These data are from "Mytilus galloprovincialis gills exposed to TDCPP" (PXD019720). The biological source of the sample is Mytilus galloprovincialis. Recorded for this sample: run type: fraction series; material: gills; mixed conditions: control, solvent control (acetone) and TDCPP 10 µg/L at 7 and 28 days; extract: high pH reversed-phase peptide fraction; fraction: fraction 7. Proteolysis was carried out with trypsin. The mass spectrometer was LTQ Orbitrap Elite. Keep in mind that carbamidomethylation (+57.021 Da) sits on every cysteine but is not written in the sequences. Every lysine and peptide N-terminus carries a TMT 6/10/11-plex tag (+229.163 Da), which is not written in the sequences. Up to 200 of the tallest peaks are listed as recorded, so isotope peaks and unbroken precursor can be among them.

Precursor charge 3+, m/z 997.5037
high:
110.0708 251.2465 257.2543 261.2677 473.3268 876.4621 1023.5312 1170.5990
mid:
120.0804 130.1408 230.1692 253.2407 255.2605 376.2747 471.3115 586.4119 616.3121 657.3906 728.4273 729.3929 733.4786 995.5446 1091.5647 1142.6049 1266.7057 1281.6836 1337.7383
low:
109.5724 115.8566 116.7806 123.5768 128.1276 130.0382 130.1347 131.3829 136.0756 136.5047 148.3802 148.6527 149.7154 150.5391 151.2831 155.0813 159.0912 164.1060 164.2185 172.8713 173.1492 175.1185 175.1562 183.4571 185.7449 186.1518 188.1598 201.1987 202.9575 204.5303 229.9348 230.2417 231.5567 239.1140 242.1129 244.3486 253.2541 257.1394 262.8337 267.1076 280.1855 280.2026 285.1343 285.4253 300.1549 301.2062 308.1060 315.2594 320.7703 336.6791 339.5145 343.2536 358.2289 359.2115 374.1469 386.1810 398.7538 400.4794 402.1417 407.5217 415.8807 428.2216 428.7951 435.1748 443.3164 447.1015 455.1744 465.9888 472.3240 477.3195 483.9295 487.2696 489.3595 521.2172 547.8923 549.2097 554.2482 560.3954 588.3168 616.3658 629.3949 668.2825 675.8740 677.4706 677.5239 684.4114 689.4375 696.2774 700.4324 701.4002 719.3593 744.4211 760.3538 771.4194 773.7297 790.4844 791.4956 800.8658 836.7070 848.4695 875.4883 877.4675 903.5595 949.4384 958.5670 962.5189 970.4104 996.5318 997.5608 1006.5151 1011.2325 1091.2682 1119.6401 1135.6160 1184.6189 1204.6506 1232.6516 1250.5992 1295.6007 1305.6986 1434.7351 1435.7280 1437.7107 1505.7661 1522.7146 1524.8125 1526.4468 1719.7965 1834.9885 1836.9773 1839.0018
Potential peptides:
1. EQELFFFHEWSPGSCFFLPK, confident, 99%
Modified residues: only the fixed ones; Calculated mass: 2989.4879 Da; Bonds covered: 13 of 19; From protein: threonine--tRNA ligase (MGAL_10B042601, A0A8B6C556); Protein positions: 335-354; Species: Mytilus galloprovincialis; Residues whose order the peaks leave open: H8-S11, G13-F16
Fragment matches: H immonium = 110.0708; F immonium = 120.0804; reporter = 128.1276; reporter = 130.1347; reporter = 130.1408; int PG = 155.0813; W immonium = 159.0912; tag ion = 230.1692; int HE-CO = 239.1140; int SPG = 242.1129; int FH-CO = 257.1394; int HE = 267.1076; int FH = 285.1343; int CF = 308.1060; b1 = 359.2115; y1 = 376.2747; int PGSC = 402.1417; int CFF = 455.1744; y2 = 473.3268; b2 = 487.2696; int PGSCF = 549.2097; y3 = 586.4119; a3 = 588.3168; b3 = 616.3121; int PGSCFF = 696.2774; a4 = 701.4002; b4 = 729.3929; y4 = 733.4786; a5 = 848.4695; b5 = 876.4621; b5 13C = 877.4675; b6 = 1023.5312; a7 = 1142.6049; b7 = 1170.5990; y8 = 1184.6189; y9 = 1281.6836
Probable co-eluting peptide: AGLWAFSEITEAIK [z=2] - b2 = 358.2289; b3 = 471.3115; y2 = 489.3595; y3 = 560.3954; b4 = 657.3906; y4 = 689.4375; b5 = 728.4273; y5 = 790.4844; b8 = 1091.5647; y8 = 1119.6401; b9 = 1204.6506; y9 = 1266.7057; b10 = 1305.6986; y10 = 1337.7383; b11 = 1434.7351